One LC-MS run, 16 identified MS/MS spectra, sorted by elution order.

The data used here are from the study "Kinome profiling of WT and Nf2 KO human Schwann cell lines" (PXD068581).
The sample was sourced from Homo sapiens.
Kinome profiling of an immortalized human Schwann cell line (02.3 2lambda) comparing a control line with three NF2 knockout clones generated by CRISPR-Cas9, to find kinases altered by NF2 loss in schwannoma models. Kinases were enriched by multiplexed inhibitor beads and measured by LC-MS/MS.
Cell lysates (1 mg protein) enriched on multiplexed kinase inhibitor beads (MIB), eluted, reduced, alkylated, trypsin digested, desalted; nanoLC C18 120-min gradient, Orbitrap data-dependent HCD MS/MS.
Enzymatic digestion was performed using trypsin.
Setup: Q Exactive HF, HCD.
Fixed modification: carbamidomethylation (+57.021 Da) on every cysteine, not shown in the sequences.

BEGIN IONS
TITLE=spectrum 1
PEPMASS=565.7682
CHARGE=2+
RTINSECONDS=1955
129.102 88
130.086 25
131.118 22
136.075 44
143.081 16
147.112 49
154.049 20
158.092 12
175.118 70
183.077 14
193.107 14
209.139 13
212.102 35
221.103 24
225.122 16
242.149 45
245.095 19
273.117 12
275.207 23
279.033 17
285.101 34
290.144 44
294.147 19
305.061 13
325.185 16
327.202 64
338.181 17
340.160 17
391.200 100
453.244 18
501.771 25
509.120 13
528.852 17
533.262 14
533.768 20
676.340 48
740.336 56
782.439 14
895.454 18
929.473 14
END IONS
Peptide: HM(ox)LQVDPM(ox)K [confident]
Assignments:
147.11,y1+
294.15,y2+
391.20,y3+
285.10,b2+
740.34,b6+
129.10,y1-H2O+
130.09,y1-NH3+
327.20,y3-CH4SO+
782.44,y7-CH4SO+
929.47,y8-CH4SO+
221.10,b2-CH4SO+
676.34,b6-CH4SO+
533.77,precursor-CH4SO++

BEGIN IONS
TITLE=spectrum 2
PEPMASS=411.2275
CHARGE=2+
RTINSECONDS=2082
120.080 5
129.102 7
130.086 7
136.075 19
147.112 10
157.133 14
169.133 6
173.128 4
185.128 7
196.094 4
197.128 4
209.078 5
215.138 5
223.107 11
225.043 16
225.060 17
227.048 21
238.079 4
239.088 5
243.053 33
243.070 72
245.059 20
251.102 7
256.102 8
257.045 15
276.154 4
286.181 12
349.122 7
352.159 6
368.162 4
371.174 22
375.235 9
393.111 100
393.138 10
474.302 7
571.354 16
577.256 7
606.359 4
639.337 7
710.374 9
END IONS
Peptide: YSPVLSR [fairly confident]
Assignments:
375.24,y3+
474.30,y4+
571.35,y5+
286.18,y5++
251.10,b2+
223.11,a2+
136.08,imm(Y)

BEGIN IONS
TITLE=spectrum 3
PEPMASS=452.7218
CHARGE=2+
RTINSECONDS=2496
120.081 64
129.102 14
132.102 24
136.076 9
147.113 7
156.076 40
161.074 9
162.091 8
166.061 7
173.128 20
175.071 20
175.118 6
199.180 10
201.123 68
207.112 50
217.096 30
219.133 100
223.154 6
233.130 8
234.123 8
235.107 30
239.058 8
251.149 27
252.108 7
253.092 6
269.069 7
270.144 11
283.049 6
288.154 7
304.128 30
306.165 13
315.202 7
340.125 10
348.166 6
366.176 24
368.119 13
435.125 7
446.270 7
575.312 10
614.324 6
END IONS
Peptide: (ac)-ASEEASLR [fairly confident]
Assignments:
175.12,y1+
446.27,y4+
575.31,y5+

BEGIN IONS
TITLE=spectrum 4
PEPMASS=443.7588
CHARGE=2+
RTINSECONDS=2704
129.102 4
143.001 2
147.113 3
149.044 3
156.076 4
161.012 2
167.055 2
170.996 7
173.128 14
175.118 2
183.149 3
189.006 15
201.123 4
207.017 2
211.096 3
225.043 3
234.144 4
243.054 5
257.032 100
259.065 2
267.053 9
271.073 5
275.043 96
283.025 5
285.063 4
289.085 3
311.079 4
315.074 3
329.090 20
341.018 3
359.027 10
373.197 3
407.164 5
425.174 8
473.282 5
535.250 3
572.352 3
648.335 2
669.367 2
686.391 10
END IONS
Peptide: SLNVQLGR [fairly confident]
Assignments:
175.12,y1+
473.28,y4+
572.35,y5+
686.39,y6+
201.12,b2+
669.37,y6-NH3+
173.13,a2+

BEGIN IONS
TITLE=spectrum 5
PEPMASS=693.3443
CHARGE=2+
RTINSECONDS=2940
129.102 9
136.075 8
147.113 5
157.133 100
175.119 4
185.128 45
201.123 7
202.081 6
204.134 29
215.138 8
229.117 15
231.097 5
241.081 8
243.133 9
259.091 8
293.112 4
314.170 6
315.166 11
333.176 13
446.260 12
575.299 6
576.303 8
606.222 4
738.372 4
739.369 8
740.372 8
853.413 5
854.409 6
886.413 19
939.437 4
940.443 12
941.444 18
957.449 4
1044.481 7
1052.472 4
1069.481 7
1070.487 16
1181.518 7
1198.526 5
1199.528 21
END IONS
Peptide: VEISAPSNFEHR [fairly confident]
Assignments:
175.12,y1+
886.41,y7+
957.45,y8+
1044.48,y9+
229.12,b2+
939.44,y8-H2O+
201.12,a2+

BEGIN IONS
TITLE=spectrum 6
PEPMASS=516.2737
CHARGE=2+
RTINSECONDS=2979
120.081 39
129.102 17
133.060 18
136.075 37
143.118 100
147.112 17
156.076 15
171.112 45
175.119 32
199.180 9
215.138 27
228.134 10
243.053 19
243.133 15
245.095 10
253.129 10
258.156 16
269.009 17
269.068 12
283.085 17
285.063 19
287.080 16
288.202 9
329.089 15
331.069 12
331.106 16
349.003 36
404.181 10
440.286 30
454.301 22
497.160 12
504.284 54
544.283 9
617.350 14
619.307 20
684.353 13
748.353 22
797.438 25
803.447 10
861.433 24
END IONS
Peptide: AVLEDPM(ox)LK [confident]
Assignments:
147.11,y1+
504.28,y4+
619.31,y5+
748.35,y6+
861.43,y7+
171.11,b2+
129.10,y1-H2O+
440.29,y4-CH4SO+
684.35,y6-CH4SO+
797.44,y7-CH4SO+
143.12,a2+

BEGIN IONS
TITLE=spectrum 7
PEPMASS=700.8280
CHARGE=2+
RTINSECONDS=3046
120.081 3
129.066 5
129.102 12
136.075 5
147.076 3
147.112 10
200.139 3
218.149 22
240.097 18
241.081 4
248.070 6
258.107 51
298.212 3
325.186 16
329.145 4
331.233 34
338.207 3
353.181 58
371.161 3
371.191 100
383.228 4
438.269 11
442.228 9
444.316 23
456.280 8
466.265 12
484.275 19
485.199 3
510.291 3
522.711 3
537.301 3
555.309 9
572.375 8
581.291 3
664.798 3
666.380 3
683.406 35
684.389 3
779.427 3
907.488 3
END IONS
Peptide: SCM(ox)VQVVAAYEK [fairly confident]
Assignments:
147.11,y1+
581.29,y5+
779.43,y7+
907.49,y8+
248.07,b2+
129.10,y1-H2O+
136.08,imm(Y)

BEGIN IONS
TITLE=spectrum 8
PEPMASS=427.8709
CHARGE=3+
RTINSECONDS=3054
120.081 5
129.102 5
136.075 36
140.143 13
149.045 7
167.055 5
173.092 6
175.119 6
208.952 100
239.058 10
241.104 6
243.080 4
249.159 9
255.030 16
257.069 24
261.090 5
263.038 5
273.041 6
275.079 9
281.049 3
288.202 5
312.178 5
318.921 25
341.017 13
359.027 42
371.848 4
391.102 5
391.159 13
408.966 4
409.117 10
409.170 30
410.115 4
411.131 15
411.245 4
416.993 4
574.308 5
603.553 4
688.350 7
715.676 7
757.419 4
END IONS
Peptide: YLADMNYVHR [fairly confident]
Assignments:
175.12,y1+
312.18,y2+
411.25,y3+
574.31,y4+
688.35,y5+
249.16,a2+
136.08,imm(Y)

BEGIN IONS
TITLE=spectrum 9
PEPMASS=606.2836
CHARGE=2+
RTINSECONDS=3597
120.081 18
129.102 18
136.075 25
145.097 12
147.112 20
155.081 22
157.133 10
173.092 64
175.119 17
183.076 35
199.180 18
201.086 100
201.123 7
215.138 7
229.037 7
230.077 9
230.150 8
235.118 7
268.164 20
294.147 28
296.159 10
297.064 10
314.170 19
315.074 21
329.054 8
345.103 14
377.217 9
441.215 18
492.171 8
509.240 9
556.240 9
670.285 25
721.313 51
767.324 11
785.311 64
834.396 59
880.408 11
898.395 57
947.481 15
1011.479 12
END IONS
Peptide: EAILDNDFM(ox)K [confident]
Assignments:
147.11,y1+
294.15,y2+
441.22,y3+
556.24,y4+
670.29,y5+
785.31,y6+
898.40,y7+
1011.48,y8+
201.09,b2+
314.17,b3+
129.10,y1-H2O+
230.15,y2-CH4SO+
377.22,y3-CH4SO+
721.31,y6-CH4SO+
834.40,y7-CH4SO+
947.48,y8-CH4SO+
183.08,b2-H2O+
296.16,b3-H2O+
173.09,a2+
230.08,DN internal
345.10,DND internal
492.17,DNDF internal
120.08,imm(F)

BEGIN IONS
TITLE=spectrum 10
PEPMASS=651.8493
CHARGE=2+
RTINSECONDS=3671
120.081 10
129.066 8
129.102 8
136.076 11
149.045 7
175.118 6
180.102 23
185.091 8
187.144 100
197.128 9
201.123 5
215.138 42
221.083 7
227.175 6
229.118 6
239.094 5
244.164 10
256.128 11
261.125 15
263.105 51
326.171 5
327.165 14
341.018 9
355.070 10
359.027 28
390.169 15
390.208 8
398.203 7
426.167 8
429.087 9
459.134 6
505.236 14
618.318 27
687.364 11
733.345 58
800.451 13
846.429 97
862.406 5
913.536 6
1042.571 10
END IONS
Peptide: LM(ox)EIITVENPK [fairly confident]
Assignments:
244.16,y2+
687.36,y6+
800.45,y7+
913.54,y8+
1042.57,y9+
261.13,b2+
390.17,b3+
129.10,y1-H2O+
197.13,b2-CH4SO+
326.17,b3-CH4SO+

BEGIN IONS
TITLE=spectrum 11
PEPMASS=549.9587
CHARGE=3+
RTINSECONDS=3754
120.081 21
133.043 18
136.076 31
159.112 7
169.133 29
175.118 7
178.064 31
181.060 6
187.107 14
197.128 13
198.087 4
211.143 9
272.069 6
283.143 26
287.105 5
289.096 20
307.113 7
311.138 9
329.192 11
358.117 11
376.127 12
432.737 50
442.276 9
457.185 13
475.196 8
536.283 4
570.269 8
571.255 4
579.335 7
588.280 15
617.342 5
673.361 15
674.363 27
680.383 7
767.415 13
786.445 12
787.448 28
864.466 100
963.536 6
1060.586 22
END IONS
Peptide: CQSVLPVPSTHIGPR [confident]
Assignments:
175.12,y1+
329.19,y3+
442.28,y4+
579.34,y5+
680.38,y6+
767.42,y7+
864.47,y8+
432.74,y8++
963.54,y9+
1060.59,y10+
289.10,b2+
376.13,b3+
475.20,b4+
588.28,b5+
272.07,b2-NH3+
358.12,b3-H2O+
457.19,b4-H2O+
570.27,b5-H2O+
571.26,b5-NH3+
133.04,a1+
159.11,SV-CO internal
169.13,PV-CO internal
187.11,SV internal
197.13,PV internal
211.14,LP internal
536.28,PSTHI internal

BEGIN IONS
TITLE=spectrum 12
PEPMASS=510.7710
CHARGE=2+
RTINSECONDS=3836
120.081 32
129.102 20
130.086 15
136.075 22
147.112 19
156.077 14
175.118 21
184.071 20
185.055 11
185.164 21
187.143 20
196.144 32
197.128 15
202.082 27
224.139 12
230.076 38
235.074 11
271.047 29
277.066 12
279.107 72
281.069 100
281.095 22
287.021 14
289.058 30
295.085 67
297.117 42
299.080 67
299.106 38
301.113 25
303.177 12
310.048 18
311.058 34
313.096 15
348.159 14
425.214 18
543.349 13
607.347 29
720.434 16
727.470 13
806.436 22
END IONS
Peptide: NDALSM(ox)IIK [confident]
Assignments:
147.11,y1+
607.35,y5+
720.43,y6+
230.08,b2+
301.11,b3+
129.10,y1-H2O+
130.09,y1-NH3+
543.35,y5-CH4SO+
727.47,y7-CH4SO+
202.08,a2+

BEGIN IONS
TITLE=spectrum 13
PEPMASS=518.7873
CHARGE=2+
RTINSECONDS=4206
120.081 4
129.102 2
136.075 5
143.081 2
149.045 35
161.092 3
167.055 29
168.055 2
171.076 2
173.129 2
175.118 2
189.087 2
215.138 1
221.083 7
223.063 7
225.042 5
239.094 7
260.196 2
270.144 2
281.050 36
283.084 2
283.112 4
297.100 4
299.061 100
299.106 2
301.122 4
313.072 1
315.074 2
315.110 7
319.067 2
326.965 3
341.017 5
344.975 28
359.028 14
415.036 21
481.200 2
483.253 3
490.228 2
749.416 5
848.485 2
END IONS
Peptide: STVGVDFALK [fairly confident]
Assignments:
260.20,y2+
749.42,y7+
848.49,y8+
189.09,b2+
129.10,y1-H2O+
171.08,b2-H2O+
270.14,b3-H2O+
161.09,a2+
120.08,imm(F)

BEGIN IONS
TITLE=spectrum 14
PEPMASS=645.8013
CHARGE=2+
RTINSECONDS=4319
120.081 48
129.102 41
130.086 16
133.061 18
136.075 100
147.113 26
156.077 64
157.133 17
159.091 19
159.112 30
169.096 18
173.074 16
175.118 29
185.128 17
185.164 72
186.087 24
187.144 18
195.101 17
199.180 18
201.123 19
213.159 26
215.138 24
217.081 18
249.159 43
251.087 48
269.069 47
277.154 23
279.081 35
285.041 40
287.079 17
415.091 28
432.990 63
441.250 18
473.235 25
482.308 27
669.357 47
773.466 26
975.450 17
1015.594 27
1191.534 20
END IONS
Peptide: VSESNGEFFFK [fairly confident]
Assignments:
147.11,y1+
441.25,y3+
975.45,y8+
1191.53,y10+
129.10,y1-H2O+
130.09,y1-NH3+
277.15,y2-NH3+
169.10,b2-H2O+
159.11,a2+
120.08,imm(F)

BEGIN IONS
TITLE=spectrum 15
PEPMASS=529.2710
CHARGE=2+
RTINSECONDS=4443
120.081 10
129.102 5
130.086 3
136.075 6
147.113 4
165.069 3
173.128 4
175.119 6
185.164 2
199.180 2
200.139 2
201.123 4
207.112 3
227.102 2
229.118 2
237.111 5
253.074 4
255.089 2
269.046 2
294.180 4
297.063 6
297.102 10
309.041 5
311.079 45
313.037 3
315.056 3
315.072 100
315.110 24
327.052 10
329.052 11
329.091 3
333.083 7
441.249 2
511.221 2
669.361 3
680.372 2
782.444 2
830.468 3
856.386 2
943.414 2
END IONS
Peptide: M(ox)QIEVFFK [fairly confident]
Assignments:
147.11,y1+
294.18,y2+
441.25,y3+
669.36,y5+
782.44,y6+
129.10,y1-H2O+
130.09,y1-NH3+
120.08,imm(F)

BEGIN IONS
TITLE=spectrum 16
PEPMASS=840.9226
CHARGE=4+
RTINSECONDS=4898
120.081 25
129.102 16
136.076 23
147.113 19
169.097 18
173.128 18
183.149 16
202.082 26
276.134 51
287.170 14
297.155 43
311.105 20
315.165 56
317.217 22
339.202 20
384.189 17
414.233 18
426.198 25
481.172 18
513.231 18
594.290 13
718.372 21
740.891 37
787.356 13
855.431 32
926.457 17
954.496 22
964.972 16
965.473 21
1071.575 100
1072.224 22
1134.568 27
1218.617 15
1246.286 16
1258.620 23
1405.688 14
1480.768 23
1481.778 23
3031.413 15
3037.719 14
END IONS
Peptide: NSLVSPAQEPAPLQTAM(ox)EPQTTVVHNATDGIK [fairly confident]
Assignments:
147.11,y1+
317.22,y3+
718.37,y7+
855.43,y8+
954.50,y9+
1480.77,y14+
740.89,y14++
964.97,y18++
202.08,b2+
315.17,b3+
414.23,b4+
926.46,b9+
129.10,y1-H2O+
297.16,b3-H2O+
1405.69,b27-H2O++
287.17,a3+
339.20,PLQ internal
384.19,SPAQ internal
426.20,PAQE internal
594.29,PAQEPA internal
965.47,y18++ isotope
1481.78,y14+ isotope